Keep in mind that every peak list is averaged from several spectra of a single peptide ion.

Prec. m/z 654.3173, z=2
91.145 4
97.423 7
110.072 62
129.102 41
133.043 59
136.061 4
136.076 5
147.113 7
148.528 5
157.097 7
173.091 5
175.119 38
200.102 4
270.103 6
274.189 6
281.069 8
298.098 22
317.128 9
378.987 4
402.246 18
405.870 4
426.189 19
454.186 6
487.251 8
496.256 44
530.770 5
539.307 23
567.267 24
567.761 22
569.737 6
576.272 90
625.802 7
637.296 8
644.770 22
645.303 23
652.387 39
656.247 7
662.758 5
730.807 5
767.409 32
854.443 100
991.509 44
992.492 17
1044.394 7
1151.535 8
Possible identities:
1. GVC[Carbamidomethyl]HSDLHQVR	99%
Monoisotopic mass: 1306.6201 Da; From protein: Aldehyde reductase YahK (yahK, P75691); Residues the ladder does not order: none
Peak annotations: 854.443 [y7] | 576.272 [y9++] | 110.072 [imm. H] | 133.043 [imm. C(cam)] | 496.256 [y8++] | 991.509 [y8] | 129.102 [a2] | 652.387 [y5] | 175.119 [y1] | 767.409 [y6] | 567.267 [b10++] | 539.307 [y4] | 298.098 [int. C[Carbamidomethyl]H] | 567.761 [y9-NH3++] | 426.189 [a4] | 402.246 [y3] | 317.128 [b3] | 487.251 [y8-H2O++] | 1151.535 [y9] | 656.247 [b6] | 157.097 [b2] | 625.802 [y10++] | 270.103 [int. C[Carbamidomethyl]H-CO] | 274.189 [y2] | 454.186 [b4]

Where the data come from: In terms of species, the sample is from Escherichia coli. Precursors were fragmented using HCD.